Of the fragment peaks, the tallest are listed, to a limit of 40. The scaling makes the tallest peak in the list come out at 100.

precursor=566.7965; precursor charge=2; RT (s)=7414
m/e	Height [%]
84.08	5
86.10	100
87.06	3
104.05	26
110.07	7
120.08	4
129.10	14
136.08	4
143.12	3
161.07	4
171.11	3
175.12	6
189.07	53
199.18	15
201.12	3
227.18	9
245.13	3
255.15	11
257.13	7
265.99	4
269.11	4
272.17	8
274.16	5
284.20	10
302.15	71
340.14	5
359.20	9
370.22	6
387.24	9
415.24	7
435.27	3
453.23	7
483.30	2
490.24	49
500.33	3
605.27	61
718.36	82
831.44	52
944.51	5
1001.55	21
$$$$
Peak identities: 86.10: imm(L/I), 718.36: y6, 302.15: b3, 605.27: y5, 189.07: b2, 831.44: y7, 490.24: y4, 104.05: imm(M), 1001.55: y9, 199.18: int LL-CO, 255.15: y2-NH3, 284.20: int GLL, 359.20: y3, 227.18: int LL, 387.24: a4, 272.17: y2, 415.24: b4, 175.12: y1, 274.16: a3, 161.07: a2, 143.12: int GL-CO, 171.11: int GL
Best match: MGLLLDMSPR [99%]
Monoisotopic mass: 1131.5780 Da | Share of listed intensity explained: 88% | Backbone bonds with an ion: 9 of 9 | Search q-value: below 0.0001 | Observed mass: 1131.578 Da | Order not shown by the fragments: none

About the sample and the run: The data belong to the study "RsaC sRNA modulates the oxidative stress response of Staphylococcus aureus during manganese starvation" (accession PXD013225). Derived from Staphylococcus aureus. The study examines how the atypical small RNA RsaC of Staphylococcus aureus controls the oxidative stress response, manganese import and nutritional immunity. Label-free proteomics compared cytoplasmic proteins of tested strains grown for 6 h in BHI or in manganese-depleted (chelex-treated) BHI with or without added MnCl2. Sample conditions: material: cytoplasmic proteins; method: label-free nanoLC-MS/MS. Cleaved with trypsin.